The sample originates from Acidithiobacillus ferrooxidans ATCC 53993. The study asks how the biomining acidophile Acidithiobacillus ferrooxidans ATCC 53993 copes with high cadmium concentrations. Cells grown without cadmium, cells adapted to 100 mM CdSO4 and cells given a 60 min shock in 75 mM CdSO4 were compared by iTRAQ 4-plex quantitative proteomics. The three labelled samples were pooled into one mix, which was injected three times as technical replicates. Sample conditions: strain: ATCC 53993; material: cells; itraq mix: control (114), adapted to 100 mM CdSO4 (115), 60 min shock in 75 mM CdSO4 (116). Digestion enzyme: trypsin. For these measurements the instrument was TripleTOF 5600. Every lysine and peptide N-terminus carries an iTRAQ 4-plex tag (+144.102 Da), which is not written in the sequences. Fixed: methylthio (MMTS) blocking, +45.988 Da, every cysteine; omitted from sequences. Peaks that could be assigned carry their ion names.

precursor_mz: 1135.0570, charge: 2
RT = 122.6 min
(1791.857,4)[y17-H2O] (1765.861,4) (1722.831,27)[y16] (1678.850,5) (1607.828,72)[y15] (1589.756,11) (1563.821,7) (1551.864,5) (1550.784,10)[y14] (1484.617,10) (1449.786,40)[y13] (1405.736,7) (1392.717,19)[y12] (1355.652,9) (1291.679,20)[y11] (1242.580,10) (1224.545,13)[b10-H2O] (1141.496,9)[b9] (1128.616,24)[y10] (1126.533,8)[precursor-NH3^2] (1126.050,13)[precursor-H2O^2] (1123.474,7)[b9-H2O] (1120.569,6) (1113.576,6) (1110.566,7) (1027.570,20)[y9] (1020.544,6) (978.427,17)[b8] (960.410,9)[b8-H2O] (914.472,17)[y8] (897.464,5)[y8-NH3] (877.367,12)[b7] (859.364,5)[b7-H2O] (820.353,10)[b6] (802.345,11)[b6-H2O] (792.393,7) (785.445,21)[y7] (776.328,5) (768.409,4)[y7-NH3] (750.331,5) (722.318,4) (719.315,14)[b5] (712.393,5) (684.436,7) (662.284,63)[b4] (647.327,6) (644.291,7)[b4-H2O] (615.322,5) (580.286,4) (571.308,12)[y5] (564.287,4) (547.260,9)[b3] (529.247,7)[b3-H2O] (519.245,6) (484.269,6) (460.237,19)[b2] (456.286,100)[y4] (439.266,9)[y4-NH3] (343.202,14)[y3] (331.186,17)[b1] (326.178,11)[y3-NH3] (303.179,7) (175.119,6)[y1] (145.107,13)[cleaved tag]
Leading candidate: WESDGTGTYTLETLDLPAR
Estimated probability: 99%
Formula: C97[13C]3H153N24[15N]O35 | Monoisotopic mass: 2268.1032 Da | Mass error: -1.6 ppm | Taxon: Acidithiobacillus ferrooxidans | Precursor neutral mass: 2268.099 Da | Order taken from the database: T13-L14, P17-A18